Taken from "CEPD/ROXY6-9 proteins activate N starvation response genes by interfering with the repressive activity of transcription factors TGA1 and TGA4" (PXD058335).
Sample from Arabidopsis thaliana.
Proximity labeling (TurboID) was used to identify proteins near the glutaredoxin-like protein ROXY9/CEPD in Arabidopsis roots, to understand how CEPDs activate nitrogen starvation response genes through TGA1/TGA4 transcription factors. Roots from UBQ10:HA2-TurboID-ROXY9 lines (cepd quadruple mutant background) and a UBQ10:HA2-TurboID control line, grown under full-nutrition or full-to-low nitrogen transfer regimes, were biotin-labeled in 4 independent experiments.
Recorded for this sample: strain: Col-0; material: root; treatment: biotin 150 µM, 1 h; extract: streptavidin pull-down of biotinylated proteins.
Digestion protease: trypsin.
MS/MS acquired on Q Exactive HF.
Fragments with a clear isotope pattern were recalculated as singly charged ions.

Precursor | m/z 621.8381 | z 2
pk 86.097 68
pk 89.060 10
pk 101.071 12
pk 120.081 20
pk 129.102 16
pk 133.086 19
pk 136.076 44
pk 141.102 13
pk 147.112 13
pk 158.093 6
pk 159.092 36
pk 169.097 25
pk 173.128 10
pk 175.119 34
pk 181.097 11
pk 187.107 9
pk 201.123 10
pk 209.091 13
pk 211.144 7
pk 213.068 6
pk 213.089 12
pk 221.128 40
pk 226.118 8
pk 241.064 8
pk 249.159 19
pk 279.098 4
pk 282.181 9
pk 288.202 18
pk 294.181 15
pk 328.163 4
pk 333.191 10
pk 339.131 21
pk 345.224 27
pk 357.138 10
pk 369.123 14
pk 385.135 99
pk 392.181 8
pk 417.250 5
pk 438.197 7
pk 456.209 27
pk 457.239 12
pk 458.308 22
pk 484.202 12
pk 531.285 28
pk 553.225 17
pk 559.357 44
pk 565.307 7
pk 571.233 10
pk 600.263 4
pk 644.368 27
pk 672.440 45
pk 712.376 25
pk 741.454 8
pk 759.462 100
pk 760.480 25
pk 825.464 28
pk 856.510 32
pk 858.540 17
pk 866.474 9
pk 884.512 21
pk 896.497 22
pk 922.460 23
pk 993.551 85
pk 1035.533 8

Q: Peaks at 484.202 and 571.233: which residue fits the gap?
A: With a residue mass of 87.032, serine (S) matches the gap of 87.031.

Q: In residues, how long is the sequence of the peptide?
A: It has 12 residues.

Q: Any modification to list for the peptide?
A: Yes, the peptide is modified: cyclisation to pyroglutamate on the N-terminus.

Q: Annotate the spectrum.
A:
mz,ion
175.119,y1 +R
288.202,y2 +L
345.224,y3 +G
458.308,y4 +L
559.357,y5 +T
672.440,y6 +L
858.540,y8 +VS
213.089,b2 +(pyro)-QT
385.135,b4 +GD
484.202,b5 +V
571.233,b6 +S
158.093,y1-NH3
741.454,y7-H2O
553.225,b6-H2O
357.138,a4
456.209,a5
86.097,imm L/I
101.071,imm Q

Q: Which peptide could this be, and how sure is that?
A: (pyro)-QTGDVSLTLGLR
Conf.: confident

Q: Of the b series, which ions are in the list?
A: b2, b4, b5 and b6.

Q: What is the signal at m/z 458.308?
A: The peak at m/z 458.308 belongs to y4, i.e. the last 4 residues (LGLR), charge 1+.

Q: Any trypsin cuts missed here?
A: No, none.

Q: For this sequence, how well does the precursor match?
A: m/z (calc) = 621.8381; error = +0.1 ppm.